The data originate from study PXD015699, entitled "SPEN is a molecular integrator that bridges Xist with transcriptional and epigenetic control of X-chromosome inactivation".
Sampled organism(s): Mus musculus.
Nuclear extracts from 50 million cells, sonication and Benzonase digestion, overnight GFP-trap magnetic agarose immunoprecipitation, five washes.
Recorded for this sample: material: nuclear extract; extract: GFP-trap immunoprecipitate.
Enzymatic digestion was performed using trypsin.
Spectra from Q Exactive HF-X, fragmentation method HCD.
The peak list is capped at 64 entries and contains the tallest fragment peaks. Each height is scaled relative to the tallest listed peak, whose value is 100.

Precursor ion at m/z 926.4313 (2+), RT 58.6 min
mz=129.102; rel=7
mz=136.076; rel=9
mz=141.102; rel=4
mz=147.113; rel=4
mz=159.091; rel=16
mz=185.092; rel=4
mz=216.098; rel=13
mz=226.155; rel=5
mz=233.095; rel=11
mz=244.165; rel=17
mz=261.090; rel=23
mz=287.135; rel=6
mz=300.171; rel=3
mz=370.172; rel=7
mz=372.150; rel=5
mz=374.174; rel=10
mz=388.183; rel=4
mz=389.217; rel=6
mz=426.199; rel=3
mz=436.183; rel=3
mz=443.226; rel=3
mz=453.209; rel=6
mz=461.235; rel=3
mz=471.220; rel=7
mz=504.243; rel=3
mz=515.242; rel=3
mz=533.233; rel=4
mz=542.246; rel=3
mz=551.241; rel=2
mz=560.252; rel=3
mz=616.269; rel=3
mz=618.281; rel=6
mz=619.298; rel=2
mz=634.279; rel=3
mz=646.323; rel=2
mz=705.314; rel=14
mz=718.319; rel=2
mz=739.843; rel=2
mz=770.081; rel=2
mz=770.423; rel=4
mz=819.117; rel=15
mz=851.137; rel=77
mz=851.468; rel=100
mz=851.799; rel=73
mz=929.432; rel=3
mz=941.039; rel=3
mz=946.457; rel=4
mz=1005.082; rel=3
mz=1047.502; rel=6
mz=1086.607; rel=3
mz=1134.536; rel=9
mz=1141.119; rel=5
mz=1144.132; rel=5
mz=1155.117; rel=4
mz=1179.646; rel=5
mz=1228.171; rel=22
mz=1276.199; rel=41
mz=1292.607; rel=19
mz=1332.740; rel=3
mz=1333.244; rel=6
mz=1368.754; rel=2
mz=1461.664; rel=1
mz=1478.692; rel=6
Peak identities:
147.11,y1 +K
389.22,y4 +GNA
504.24,y5 +D
618.28,y6 +N
705.31,y7 +S
946.46,y9 +QL
1047.50,y10 +T
1134.54,y11 +S
1292.61,y13 +GT
1478.69,y14 +W
739.84,y14²⁺
261.09,b2 +EM
374.17,b3 +L
560.25,b4 +W
718.32,b6 +GT
129.10,y1-H2O
929.43,y9-NH3
1461.66,y14-NH3
542.25,b4-H2O
233.10,a2
443.23,int(QLSN)
159.09,imm. W
Possible identities:
1. EMLWGTSTQLSNDGNAK 0.99
Chemical formula: C77H122N22O29S; Theoretical neutral mass: 1850.8469 Da; Matched intensity: 25%; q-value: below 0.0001; Protein: Dedicator of cytokinesis protein 11 (Dock11, A2AF47); Taxon: Mus musculus; Precursor neutral mass: 1850.848 Da